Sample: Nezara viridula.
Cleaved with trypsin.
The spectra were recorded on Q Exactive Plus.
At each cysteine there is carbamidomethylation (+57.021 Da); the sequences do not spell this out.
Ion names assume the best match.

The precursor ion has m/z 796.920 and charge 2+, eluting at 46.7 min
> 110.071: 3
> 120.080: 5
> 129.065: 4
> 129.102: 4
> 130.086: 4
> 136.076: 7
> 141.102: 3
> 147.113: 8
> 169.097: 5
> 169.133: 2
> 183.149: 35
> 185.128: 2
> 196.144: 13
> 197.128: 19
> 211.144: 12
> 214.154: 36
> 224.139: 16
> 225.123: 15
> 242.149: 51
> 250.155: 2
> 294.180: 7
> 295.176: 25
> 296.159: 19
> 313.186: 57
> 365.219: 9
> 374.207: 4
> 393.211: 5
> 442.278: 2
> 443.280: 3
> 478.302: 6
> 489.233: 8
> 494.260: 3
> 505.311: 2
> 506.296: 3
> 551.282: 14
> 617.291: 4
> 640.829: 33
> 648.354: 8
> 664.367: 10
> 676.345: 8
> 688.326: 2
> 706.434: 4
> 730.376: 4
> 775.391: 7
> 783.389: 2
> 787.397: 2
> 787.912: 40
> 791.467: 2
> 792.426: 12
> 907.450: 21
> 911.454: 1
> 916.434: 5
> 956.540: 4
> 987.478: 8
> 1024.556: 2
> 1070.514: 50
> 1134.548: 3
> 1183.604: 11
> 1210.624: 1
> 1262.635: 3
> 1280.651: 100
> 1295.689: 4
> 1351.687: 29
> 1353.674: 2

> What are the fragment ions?
y11 = 1280.651 | b3 = 313.186 | b2 = 242.149 | y9 = 1070.514 | precursor-18^2+ = 787.912 | a2 = 214.154 | int PI-28 = 183.149 | y11^2+ = 640.829 | y12 = 1351.687 | b3-18 = 295.176 | y8 = 907.450 | b3-17 = 296.159 | b2-18 = 224.139 | b2-17 = 225.123 | y5 = 551.282 | y7 = 792.426 | int PI = 211.144 | y10 = 1183.604 | y6 = 664.367 | y3 = 365.219 | y12^2+ = 676.345 | int PIYD = 489.233 | y1 = 147.113 | y7-17 = 775.391 | y2 = 294.180 | Imm-Y = 136.076 | b4-17 = 393.211 | int AP = 169.097 | Imm-F = 120.080 | y1-18 = 129.102 | y1-17 = 130.086 | int PIYDQ = 617.291 | int PIY = 374.207 | int PIYDQL = 730.376 | y4 = 494.260 | b5-17 = 506.296 | int AP-28 = 141.102 | y11-18 = 1262.635 | int LA = 185.128 | b5-18 = 505.311 | b8-18 = 911.454

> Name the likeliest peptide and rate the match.
QLAPIYDQLGEAFK - secure, 99%

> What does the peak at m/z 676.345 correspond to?
The signal at m/z 676.345 corresponds to y12^2+, namely the last 12 residues (APIYDQLGEAFK), charge 2+.